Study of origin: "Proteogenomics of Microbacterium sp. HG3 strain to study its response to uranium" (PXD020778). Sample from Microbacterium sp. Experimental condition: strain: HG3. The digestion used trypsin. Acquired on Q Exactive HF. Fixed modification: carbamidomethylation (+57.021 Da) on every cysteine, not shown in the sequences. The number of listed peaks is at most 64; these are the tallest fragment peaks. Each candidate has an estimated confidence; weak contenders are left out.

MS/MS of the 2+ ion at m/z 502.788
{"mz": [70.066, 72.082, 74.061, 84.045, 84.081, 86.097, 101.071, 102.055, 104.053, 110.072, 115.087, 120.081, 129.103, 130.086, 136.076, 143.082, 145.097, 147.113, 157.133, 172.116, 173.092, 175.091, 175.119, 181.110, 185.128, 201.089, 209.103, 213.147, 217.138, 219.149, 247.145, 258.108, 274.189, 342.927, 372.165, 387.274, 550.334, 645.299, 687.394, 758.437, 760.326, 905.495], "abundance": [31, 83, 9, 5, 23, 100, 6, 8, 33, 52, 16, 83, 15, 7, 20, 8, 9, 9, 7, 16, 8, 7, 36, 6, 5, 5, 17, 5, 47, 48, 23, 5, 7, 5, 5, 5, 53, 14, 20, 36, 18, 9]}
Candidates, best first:
  VFAHYLVR	0.99
Mods: none | Share of listed intensity explained: 65% | Cleavages seen: 7 of 7 | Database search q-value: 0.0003 | Measured neutral mass: 1003.561 Da | Order not shown by the fragments: none
Labelled peaks:
72.08: immonium V
86.10: immonium L/I
110.07: immonium H
120.08: immonium F
136.08: immonium Y
175.12: y1+
181.11: internal-AH-CO
209.10: internal-AH
219.15: a2+
247.15: b2+
274.19: y2+
372.17: internal-AHY
387.27: y3+
550.33: y4+
687.39: y5+
758.44: y6+
905.50: y7+